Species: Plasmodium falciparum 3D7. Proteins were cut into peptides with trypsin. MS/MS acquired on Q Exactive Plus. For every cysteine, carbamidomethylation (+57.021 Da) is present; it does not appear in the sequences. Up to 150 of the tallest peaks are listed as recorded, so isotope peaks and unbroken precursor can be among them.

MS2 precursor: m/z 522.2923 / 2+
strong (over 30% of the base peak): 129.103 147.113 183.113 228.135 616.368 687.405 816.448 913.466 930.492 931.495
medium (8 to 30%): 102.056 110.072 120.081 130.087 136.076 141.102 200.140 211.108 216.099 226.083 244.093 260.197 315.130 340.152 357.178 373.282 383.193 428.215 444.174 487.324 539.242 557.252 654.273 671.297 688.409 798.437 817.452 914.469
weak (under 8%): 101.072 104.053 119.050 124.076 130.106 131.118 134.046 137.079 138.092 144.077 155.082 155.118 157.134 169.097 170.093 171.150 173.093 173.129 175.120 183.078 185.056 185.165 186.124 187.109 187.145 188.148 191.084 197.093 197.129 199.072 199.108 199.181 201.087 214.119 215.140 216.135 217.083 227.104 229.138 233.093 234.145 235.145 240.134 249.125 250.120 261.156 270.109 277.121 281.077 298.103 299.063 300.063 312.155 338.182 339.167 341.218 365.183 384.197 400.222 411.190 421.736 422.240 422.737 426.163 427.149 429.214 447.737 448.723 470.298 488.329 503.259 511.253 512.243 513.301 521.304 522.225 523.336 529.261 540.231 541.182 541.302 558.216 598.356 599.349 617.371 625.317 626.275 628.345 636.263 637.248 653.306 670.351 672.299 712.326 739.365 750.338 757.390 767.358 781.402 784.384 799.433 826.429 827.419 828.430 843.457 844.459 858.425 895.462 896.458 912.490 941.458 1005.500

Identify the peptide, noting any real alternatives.
INEAENLIK (confidence 0.99)

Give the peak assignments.
147.113  y(1)
260.197  y(2)
373.282  y(3)
487.324  y(4)
616.368  y(5)
687.405  y(6)
816.448  y(7)
930.492  y(8)
228.135  b(2)
357.178  b(3)
428.215  b(4)
557.252  b(5)
671.297  b(6)
784.384  b(7)
129.103  y(1)-H2O
130.087  y(1)-NH3
470.298  y(4)-NH3
598.356  y(5)-H2O
798.437  y(7)-H2O
913.466  y(8)-NH3
211.108  b(2)-NH3
339.167  b(3)-H2O
340.152  b(3)-NH3
411.190  b(4)-NH3
539.242  b(5)-H2O
540.231  b(5)-NH3
654.273  b(6)-NH3
767.358  b(7)-NH3
200.140  a(2)
400.222  a(4)
529.261  a(5)
173.093  internal-EA-CO
183.078  internal-EA-H2O
201.087  internal-EA
216.099  internal-NE-CO
226.083  internal-NE-H2O
244.093  internal-NE
315.130  internal-NEA
341.218  internal-NLI
444.174  internal-NEAE
102.056  imm E
130.106  y(1)-H2O 13C
229.138  b(2) 13C
429.214  b(4) 13C
488.329  y(4) 13C
617.371  y(5) 13C
672.299  b(6) 13C
688.409  y(6) 13C
799.433  y(7)-H2O 13C
817.452  y(7) 13C
914.469  y(8)-NH3 13C
931.495  y(8) 13C

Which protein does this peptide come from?
ATP synthase F0 subunit d-like protein, putative (PF3D7_0311800, O77349), residues 47 to 55.

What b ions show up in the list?
b2, b3, b4, b5, b6 and b7.